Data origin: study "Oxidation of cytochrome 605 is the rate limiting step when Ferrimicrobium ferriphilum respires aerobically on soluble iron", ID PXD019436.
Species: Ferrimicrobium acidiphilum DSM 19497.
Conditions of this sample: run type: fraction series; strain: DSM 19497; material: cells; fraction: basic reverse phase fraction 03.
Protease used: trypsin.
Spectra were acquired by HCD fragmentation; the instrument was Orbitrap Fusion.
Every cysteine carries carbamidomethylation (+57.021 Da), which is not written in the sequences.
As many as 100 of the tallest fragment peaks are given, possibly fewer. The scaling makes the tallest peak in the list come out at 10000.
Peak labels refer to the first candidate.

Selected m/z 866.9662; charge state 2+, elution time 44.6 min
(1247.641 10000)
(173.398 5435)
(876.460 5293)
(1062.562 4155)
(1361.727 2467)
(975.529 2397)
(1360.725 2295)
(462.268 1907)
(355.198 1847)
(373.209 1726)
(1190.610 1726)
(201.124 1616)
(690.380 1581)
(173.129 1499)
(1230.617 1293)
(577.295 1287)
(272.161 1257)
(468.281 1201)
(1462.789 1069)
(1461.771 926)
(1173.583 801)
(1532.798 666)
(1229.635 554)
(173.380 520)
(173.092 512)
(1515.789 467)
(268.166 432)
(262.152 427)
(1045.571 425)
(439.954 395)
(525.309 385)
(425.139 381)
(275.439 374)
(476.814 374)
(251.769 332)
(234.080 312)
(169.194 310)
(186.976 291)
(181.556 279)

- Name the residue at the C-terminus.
  Arginine, R.

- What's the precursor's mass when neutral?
  Multiplying (m/z − 1.00728) by 2 gives a neutral mass of 1731.918 Da.

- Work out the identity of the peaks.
  1247.641	y11+
876.460	y7+
1062.562	y9+
1361.727	y12+ isotope
975.529	y8+
1360.725	y12+
462.268	y4+
355.198	b4-H2O+
373.209	b4+
1190.610	y10+
201.124	b2+
690.380	y6+
173.129	a2+
1230.617	y11-NH3+
577.295	y5+
272.161	b3+
468.281	b5-H2O+
1461.771	y13+
1173.583	y10-NH3+
1532.798	y14+
1229.635	y11-H2O+
173.092	internal AT
1515.789	y14-NH3+
262.152	y2+
525.309	b6-H2O+

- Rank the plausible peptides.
  1) SLATLGQSVWLDSISR [almost certain]

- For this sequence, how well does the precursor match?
  Compared with the calculated m/z (866.9651), the error amounts to +1.3 ppm.

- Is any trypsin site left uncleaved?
  It has none.

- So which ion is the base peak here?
  That's y11+ at m/z 1247.641, in other words the last 11 residues (GQSVWLDSISR), charge 1+.

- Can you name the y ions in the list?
  y2, y4, y5, y6, y7, y8, y9, y10, y11, y12, y13 and y14.